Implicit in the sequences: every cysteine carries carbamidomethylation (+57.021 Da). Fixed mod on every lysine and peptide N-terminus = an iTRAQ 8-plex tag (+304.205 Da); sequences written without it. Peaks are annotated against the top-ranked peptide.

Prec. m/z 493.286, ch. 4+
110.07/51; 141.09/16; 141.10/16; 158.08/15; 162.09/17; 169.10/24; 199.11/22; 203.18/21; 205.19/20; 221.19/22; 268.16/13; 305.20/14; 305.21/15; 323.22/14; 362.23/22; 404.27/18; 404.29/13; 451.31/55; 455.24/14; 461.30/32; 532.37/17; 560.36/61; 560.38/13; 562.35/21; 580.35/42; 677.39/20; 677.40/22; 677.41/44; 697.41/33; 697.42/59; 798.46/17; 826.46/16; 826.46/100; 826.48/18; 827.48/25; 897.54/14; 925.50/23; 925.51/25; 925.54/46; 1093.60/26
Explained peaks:
451.31 y1
580.35 y2
677.41 y3
404.27 b1
461.30 b2
560.36 b3
697.42 b4
826.46 b5
925.54 b6
1093.60 b8
562.35 y2-18
532.37 a3
897.54 a6
141.10 internal-PA-28
169.10 internal-PA
110.07 H immonium
Peptide matches:
#1 VGVHEVPAVTPEK | high
PTMs: only the fixed ones
Formula: C75[13C]14H148N22[15N]2O25
Share of listed intensity explained: 58%
Backbone bonds with an ion: 10 of 12
From protein: Serpin domain-containing protein (SERPINB2, A0ABI7X9L0)
Residues: 102-114
Species: Felis catus
Neutral mass: 1969.115 Da
Order not shown by the fragments: P7-A8, V9-T10

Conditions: The material is from Felis catus. The sample: time: 7 days post-infection. Proteins were subjected to digestion with trypsin. Instrument for these spectra: TripleTOF 5600.